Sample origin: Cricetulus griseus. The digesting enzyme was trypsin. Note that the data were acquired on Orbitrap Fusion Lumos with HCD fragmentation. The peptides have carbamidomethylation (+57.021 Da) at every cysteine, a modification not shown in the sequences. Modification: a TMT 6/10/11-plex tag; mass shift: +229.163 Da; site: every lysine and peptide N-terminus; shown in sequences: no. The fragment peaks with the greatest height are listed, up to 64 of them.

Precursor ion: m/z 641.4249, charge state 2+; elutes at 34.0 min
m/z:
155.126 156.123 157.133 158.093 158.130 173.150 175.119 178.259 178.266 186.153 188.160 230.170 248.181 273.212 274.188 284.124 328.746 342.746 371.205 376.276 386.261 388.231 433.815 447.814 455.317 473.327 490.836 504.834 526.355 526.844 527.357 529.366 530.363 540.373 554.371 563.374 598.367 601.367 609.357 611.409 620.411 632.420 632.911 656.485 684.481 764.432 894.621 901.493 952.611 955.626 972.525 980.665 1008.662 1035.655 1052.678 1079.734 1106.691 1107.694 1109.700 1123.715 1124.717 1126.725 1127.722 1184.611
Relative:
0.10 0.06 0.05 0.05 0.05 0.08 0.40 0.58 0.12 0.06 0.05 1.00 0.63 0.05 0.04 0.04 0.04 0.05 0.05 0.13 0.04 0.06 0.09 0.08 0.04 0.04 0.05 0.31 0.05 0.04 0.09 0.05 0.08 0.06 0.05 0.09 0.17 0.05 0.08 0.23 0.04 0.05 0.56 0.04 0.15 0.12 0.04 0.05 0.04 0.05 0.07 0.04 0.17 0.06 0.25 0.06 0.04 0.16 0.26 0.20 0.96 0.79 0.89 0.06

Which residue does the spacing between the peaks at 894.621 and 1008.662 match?
gap=114.041; residue=asparagine (N); residue mass=114.043

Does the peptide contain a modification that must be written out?
Modifications to report: none.

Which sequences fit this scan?
PKPINVR (prob. 95%)

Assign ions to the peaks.
y1+ at 175.119, y2+ at 274.188, y3+ at 388.231, y5+ at 598.367, y6+ at 955.626, b2+ at 684.481, b4+ at 894.621, b4++ at 447.814, b5+ at 1008.662, b5++ at 504.834, b6++ at 554.371, y1-NH3+ at 158.093, y3-NH3+ at 371.205, a2+ at 656.485, a5+ at 980.665, precursor-H2O++ at 632.420, precursor-NH3++ at 632.911, cleaved tag at 230.170

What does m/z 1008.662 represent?
That's b5+ at m/z 1008.662, in other words the first 5 residues (PKPIN), charge 1+.

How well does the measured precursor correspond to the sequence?
Theoretical m/z = 641.4240, thus error = +1.4 ppm.